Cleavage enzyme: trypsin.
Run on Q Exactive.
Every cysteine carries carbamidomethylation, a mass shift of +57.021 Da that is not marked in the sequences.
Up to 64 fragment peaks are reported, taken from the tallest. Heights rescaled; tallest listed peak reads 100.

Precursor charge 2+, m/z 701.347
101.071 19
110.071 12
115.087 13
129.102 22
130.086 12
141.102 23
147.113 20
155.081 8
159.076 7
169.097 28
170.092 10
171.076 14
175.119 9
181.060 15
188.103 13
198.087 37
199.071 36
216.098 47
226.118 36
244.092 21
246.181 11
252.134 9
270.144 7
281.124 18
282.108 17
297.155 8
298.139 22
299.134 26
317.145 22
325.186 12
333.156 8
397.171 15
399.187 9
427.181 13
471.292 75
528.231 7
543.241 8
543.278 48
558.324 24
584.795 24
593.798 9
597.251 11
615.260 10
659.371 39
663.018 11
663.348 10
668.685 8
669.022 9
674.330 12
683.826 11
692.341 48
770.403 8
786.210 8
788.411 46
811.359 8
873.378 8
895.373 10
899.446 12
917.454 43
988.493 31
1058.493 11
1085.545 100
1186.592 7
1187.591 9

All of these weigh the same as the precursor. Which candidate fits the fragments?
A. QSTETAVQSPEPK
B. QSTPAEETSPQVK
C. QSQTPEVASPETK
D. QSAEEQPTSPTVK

Best fit: B
Matched b and y fragment ions: 7 for A, 14 for B, 4 for C and 5 for D.

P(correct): 0.99
Fragment ions:
  147.11 y1
  246.18 y2
  471.29 y4
  558.32 y5
  659.37 y6
  788.41 y7
  917.45 y8
  988.49 y9
  1085.55 y10
  543.28 y10²⁺
  1186.59 y11
  593.80 y11²⁺
  216.10 b2
  317.15 b3
  129.10 y1-H2O
  130.09 y1-NH3
  770.40 y7-H2O
  899.45 y8-H2O
  584.80 y11-H2O²⁺
  198.09 b2-H2O
  199.07 b2-NH3
  299.13 b3-H2O
  397.17 b4-NH3
  597.25 b6-NH3
  101.07 a1
  188.10 a2
  692.34 precursor-H2O²⁺
  141.10 PA-CO internal
  169.10 PA internal
  226.12 PQ internal
  252.13 TPA-H2O internal
  270.14 TPA internal
  298.14 PAE internal
  325.19 PQV internal
  399.19 TPAE internal
  427.18 PAEE internal
  528.23 PAEET internal
  615.26 PAEETS internal
  1187.59 y11+i